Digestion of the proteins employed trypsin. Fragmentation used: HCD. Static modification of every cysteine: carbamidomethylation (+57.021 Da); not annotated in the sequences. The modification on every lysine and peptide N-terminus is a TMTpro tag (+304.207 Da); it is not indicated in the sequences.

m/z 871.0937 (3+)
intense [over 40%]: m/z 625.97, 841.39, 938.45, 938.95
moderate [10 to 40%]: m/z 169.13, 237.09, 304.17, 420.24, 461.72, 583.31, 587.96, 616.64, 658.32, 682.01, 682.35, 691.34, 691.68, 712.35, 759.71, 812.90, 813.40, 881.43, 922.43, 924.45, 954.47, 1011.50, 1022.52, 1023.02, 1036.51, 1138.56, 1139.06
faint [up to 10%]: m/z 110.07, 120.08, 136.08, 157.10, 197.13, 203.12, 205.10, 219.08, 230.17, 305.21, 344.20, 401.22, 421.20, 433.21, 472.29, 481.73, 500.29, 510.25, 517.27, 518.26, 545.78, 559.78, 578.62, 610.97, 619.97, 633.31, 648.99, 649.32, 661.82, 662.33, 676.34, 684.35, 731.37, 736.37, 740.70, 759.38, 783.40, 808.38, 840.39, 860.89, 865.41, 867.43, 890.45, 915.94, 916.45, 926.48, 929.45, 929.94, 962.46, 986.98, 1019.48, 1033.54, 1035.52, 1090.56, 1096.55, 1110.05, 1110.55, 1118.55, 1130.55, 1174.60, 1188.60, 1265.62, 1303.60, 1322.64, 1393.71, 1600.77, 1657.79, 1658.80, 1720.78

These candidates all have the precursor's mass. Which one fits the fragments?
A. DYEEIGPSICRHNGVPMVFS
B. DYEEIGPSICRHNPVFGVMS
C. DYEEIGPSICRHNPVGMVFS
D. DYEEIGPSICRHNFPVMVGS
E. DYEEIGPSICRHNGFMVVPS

B (DYEEIGPSICRHNPVFGVMS). Count the b and y ions that match: 14 for A, 18 for B, 16 for C, 14 for D and 13 for E.

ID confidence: secure, 99%
Fragment matches: 237.09 -> y(2); 736.37 -> y(7); 1303.60 -> y(11); 1600.77 -> y(14); 1657.79 -> y(15); 420.24 -> b(1); 583.31 -> b(2); 712.35 -> b(3); 841.39 -> b(4); 954.47 -> b(5); 1011.50 -> b(6); 812.90 -> b(11)^2+; 881.43 -> b(12)^2+; 938.45 -> b(13)^2+; 986.98 -> b(14)^2+; 1036.51 -> b(15)^2+; 1110.05 -> b(16)^2+; 1138.56 -> b(17)^2+; 219.08 -> y(2)-H2O; 929.45 -> b(13)-H2O^2+; 929.94 -> b(13)-NH3^2+; 684.35 -> a(3); 813.40 -> a(4); 926.48 -> a(5); 865.41 -> precursor-NH3^3+; 157.10 -> int. GV; 169.13 -> int. PV-CO; 197.13 -> int. PV; 205.10 -> int. FG; 304.17 -> int. VFG; 344.20 -> int. PVF; 401.22 -> int. PVFG; 500.29 -> int. PVFGV; 110.07 -> immonium H; 120.08 -> immonium F; 136.08 -> immonium Y; 305.21 -> cleaved tag; 938.95 -> b(13)^2+ iso1; 1110.55 -> b(16)^2+ iso1; 1139.06 -> b(17)^2+ iso1; 1658.80 -> y(15) iso1